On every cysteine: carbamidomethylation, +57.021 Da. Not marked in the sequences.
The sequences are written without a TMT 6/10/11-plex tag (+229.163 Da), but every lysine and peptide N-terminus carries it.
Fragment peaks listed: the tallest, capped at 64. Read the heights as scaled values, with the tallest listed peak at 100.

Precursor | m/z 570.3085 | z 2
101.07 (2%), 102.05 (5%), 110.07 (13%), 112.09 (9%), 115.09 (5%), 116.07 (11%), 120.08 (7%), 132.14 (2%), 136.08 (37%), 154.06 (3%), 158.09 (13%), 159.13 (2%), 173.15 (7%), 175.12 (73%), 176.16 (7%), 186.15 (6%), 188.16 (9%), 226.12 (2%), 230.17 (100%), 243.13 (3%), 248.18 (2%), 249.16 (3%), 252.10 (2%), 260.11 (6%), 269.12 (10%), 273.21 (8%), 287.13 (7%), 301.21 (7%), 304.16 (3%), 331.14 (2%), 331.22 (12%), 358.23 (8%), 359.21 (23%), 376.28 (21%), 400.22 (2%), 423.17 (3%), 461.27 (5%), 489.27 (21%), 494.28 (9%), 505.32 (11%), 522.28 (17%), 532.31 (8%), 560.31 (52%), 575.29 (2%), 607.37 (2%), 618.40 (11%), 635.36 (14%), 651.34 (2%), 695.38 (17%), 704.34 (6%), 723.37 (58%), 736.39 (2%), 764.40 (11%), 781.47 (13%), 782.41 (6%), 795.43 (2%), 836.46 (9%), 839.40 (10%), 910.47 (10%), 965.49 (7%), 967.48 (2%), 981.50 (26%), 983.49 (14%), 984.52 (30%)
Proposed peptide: AGMAYIER (0.99)
Molecular formula: C47[13C]4H83N12[15N]O14S
Calculated monoisotopic mass: 1138.6008 Da
Mass error: +1.5 ppm
Intensity explained: 58%
Bonds covered: 7 of 7
Protein match: Tyrosine-protein kinase Fyn (FYN, P06241)
Location: 376-383
Protein's organism: Homo sapiens
Precursor neutral mass: 1138.602 Da
Cleavage: one end was not made by the enzyme
Stretches of unproven order: none
Peak identities: 102.05: immonium E | 112.09: immonium R-NH3 | 136.08: immonium Y | 158.09: y1-NH3 | 175.12: y1 | 230.17: cleaved tag | 260.11: int. GMA | 273.21: a1 | 287.13: y2-NH3 | 301.21: b1 | 304.16: y2 | 358.23: b2 | 400.22: y3-NH3 | 423.17: int. GMAY | 461.27: a3 | 489.27: b3 | 532.31: a4 | 560.31: b4 | 651.34: y5 | 695.38: a5 | 723.37: b5 | 836.46: b6 | 839.40: y7 | 965.49: b7

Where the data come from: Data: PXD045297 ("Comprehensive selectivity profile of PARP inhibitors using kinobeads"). Sampled organism(s): Homo sapiens. Kinobeads competition pull-down with PARP inhibitors (olaparib, talazoparib, niraparib) in a lysate mix of human cell lines and placenta, in a 9-point dose-response with TMT quantification. The aim is to find kinase off-targets of each inhibitor. Sample conditions: material: lysate mix of HEK293, K-562, HepG2 cells and placenta; method: kinobeads pull-down, TMT labelled. Digest: trypsin.